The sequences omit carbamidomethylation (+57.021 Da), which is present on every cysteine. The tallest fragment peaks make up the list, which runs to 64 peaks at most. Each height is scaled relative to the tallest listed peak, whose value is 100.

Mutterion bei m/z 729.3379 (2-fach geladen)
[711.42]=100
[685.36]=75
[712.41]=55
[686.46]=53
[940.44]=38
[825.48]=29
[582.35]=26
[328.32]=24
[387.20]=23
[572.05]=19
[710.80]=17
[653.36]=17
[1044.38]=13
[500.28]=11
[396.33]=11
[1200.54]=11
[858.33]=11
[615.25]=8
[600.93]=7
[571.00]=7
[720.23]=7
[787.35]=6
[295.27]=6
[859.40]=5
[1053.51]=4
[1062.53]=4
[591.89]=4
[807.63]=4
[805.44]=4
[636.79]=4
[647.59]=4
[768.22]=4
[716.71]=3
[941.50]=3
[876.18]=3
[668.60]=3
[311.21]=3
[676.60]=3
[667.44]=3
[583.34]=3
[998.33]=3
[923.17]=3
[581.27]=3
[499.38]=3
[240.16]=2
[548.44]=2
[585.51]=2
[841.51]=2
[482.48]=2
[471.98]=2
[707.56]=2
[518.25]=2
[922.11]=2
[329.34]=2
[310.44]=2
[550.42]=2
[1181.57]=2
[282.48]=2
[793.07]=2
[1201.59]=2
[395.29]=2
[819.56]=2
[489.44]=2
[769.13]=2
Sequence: EQFLDGDAWTNR(+6.02) - 99%
Modifications: a heavy SILAC label on R12
Mass error: -4.5 ppm
Share of listed intensity explained: 35%
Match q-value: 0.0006
Measured neutral mass: 1456.661 Da
Order not fixed by the main ion series: E1-Q2, G6-D7, N11-R12
Labelled peaks: 240.16 is b2-H2O, 295.27 is y2, 387.20 is b3-H2O, 396.33 is y3, 500.28 is b4-H2O, 518.25 is b4, 582.35 is y4, 583.34 is y4 13C, 600.93 is y10(2+), 615.25 is b5-H2O, 653.36 is y5, 787.35 is b7-H2O, 805.44 is b7, 825.48 is y7, 858.33 is b8-H2O, 940.44 is y8, 941.50 is y8 13C, 1044.38 is b9-H2O, 1053.51 is y9, 1062.53 is b9, 1200.54 is y10, 1201.59 is y10 13C

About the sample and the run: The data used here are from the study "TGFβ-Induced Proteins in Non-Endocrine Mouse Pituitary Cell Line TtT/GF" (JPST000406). The sample was obtained from Mus musculus. Protease for the digest: trypsin. Instrument: LTQ Orbitrap. Fragment tolerance: 0.5 m/z.